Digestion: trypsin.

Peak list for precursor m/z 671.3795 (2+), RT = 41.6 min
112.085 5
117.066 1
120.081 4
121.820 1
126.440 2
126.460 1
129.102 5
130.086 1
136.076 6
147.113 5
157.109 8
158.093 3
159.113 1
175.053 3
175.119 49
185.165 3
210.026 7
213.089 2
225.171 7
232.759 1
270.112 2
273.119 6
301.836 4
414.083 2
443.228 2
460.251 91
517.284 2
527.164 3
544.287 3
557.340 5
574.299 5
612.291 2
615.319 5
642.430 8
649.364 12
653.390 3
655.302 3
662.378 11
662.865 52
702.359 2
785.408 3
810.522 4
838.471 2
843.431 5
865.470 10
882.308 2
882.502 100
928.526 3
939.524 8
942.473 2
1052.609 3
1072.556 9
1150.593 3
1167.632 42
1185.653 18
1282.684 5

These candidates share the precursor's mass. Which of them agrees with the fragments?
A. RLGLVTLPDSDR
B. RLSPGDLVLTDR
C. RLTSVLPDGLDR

Option C. Count of matched b and y ions: 5 for A, 6 for B and 10 for C.

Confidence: 0.99
Peak identities:
175.119	y1
460.251	y4
785.408	y7
1072.556	y10
1185.653	y11
557.340	b5
882.502	b8
939.524	b9
1052.609	b10
1167.632	b11
157.109	y1-H2O
158.093	y1-NH3
273.119	y2-NH3
443.228	y4-NH3
655.302	y6-NH3
865.470	b8-NH3
662.865	parent-NH3^2
213.089	int(PD)